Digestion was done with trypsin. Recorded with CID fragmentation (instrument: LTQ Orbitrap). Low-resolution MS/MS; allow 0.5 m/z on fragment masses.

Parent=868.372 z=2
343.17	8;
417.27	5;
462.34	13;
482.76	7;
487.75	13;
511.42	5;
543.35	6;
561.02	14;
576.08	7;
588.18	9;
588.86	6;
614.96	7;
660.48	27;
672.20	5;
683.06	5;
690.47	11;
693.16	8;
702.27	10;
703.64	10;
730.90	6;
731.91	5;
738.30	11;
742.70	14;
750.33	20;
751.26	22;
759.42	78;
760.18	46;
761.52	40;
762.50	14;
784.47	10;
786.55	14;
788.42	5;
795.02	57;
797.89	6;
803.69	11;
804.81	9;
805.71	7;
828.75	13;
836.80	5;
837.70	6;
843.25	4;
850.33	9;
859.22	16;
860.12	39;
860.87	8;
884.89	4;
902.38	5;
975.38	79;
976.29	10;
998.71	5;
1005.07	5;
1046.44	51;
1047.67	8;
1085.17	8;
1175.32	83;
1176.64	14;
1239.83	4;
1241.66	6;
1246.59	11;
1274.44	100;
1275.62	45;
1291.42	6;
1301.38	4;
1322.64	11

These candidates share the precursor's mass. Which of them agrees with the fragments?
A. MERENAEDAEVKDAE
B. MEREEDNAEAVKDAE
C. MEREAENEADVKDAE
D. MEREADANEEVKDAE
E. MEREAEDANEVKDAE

The peptide is MERENAEDAEVKDAE (A).

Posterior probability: 0.99
Assigned peaks: 1274.44 -> b11, 1175.32 -> b10, 975.38 -> b8, 759.42 -> b13²⁺, 795.02 -> b14²⁺, 1046.44 -> b9, 1275.62 -> b11 iso1, 761.52 -> y7, 660.48 -> y12²⁺ or b5, 762.50 -> y7 iso1, 462.34 -> y4, 1246.59 -> a11, 738.30 -> y13²⁺, 690.47 -> y6, 976.29 -> b8 iso1, 588.18 -> b10²⁺, 543.35 -> y5-H2O, 672.20 -> y6-H2O, 417.27 -> b3, 843.25 -> b7-NH3